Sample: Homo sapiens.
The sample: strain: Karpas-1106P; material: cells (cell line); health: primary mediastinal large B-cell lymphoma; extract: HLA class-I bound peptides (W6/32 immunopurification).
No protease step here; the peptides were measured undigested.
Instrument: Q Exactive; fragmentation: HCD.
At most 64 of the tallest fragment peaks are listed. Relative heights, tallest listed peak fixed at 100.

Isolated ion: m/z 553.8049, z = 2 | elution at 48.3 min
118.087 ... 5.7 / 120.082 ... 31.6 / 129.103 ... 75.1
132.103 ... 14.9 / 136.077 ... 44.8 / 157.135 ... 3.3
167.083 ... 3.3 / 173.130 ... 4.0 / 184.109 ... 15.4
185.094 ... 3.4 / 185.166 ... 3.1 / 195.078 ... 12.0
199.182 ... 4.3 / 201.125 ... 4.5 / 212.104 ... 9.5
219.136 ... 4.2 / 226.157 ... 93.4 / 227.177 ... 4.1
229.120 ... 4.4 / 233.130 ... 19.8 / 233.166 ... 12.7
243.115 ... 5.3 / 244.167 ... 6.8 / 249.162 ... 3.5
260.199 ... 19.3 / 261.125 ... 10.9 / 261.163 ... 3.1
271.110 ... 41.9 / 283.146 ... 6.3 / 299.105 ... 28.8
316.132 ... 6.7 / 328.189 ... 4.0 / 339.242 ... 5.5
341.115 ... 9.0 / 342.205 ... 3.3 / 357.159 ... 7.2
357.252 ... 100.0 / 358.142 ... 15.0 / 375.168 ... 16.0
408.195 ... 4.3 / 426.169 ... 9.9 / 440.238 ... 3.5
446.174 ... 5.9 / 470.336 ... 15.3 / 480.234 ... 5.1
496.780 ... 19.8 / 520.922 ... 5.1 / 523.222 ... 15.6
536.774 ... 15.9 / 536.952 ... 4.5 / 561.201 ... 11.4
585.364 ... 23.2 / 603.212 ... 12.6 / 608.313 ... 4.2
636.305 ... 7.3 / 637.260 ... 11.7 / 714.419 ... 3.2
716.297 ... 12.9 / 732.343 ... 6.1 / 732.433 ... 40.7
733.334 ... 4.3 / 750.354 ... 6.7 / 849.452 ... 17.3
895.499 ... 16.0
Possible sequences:
1) NPYFDIPKI	probable, 90%
Modified residues: none | Molecular formula: C54H79N11O14 | Calculated monoisotopic mass: 1105.5808 Da | Backbone bonds with an ion: 8 of 8 | Protein: Unconventional myosin-VI (MYO6, Q9UM54) | Residues: 98-106 | Protein's organism: Homo sapiens | Observed mass: 1105.595 Da
Ion assignments:
- 120.082: imm F
- 132.103: y1
- 136.077: imm Y
- 184.109: a2
- 195.078: b2-NH3
- 201.125: int(DI-CO)
- 212.104: b2
- 226.157: int(PK)
- 229.120: int(DI)
- 233.130: int(PY-CO)
- 260.199: y2
- 261.125: int(PY)
- 339.242: y3-H2O
- 357.159: b3-H2O
- 357.252: y3
- 358.142: b3-NH3
- 375.168: b3
- 408.195: int(PYF)
- 426.169: int(YFD)
- 470.336: y4
- 496.780: y8++
- 523.222: int(PYFD)
- 585.364: y5
- 636.305: int(PYFDI)
- 637.260: b5
- 714.419: y6-H2O
- 732.343: b6-H2O
- 732.433: y6
- 750.354: b6
- 895.499: y7